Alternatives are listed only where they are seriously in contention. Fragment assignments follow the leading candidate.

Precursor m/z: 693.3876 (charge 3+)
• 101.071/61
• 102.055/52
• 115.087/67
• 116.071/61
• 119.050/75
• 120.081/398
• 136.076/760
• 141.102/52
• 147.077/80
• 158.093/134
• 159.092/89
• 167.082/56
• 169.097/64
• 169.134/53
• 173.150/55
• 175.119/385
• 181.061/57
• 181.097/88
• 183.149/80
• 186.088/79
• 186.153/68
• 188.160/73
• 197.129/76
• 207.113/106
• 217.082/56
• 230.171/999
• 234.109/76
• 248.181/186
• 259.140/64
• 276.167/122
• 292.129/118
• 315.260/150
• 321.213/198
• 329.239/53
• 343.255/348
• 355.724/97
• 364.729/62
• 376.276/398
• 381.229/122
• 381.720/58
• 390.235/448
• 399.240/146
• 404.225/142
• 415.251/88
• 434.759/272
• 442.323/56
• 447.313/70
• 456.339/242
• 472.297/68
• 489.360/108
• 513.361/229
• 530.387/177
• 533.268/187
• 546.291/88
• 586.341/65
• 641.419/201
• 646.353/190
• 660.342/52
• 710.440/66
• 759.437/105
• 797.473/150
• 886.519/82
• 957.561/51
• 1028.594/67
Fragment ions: 175.119: y1, 276.167: y2, 404.225: y3, 533.268: y4, 646.353: y5, 759.437: y6, 343.255: b1, 456.339: b2, 513.361: b3, 641.419: b4, 886.519: b7, 957.561: b8, 1028.594: b9, 158.093: y1-NH3, 259.140: y2-NH3, 710.440: b5-H2O, 797.473: b6-H2O, 315.260: a1, 101.071: imm Q, 102.055: imm E, 136.076: imm Y, 230.171: intact tag
Putative peptide: [+229.1629]-ILGQSSAAAYQLIEQTR
P(correct): 0.99
Could also be: nothing close
Mods: a TMT 6/10/11-plex tag on the N-terminus; Molecular formula: C88[13C]4H153N24[15N]O29; Precursor mass error: +1.9 ppm; Matched intensity: 50%; Backbone bonds with an ion: 13 of 16; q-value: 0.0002; Measured neutral mass: 2077.141 Da

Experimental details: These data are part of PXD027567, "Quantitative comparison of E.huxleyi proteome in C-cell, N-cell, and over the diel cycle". The sample is from Emiliania huxleyi. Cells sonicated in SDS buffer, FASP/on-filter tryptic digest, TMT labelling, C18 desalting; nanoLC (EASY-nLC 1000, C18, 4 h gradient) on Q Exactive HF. enzyme=trypsin. Instrument: Q Exactive HF (fragmentation by HCD).